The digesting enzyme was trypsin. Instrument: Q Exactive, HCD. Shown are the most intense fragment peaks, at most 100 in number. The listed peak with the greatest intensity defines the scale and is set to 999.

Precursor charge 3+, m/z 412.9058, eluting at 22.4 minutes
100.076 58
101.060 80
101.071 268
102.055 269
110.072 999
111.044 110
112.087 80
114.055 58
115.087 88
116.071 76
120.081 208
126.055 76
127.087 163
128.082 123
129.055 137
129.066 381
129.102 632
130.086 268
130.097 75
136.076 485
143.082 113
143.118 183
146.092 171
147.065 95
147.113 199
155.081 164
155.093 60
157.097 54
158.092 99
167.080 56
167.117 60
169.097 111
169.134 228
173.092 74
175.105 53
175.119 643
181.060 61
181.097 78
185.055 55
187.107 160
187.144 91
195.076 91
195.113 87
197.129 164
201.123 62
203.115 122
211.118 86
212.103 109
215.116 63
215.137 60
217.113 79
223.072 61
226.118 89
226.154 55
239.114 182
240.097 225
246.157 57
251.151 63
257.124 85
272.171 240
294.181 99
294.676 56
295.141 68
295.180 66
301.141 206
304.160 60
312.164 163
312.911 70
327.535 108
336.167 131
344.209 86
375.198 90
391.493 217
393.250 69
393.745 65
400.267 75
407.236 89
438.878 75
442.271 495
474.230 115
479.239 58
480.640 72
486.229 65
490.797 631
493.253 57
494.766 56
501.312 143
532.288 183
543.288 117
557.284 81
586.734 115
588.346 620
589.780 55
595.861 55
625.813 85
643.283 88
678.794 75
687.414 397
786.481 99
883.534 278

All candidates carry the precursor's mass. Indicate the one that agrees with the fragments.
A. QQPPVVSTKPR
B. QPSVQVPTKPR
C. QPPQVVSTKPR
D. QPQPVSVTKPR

A. The counts of b and y ions that match are 14 for A, 5 for B, 11 for C and 11 for D.

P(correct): 99%
Marked peaks: 175.119: y1; 272.171: y2; 400.267: y3; 501.312: y4; 588.346: y5; 294.676: y5(2+); 687.414: y6; 344.209: y6(2+); 786.481: y7; 393.745: y7(2+); 883.534: y8; 442.271: y8(2+); 490.797: y9(2+); 327.535: y9(3+); 257.124: b2; 158.092: y1-NH3; 239.114: b2-H2O; 240.097: b2-NH3; 336.167: b3-H2O; 532.288: b5-H2O; 101.071: a1; 294.181: internal PPV; 393.250: internal PPVV; 112.087: imm. R-NH3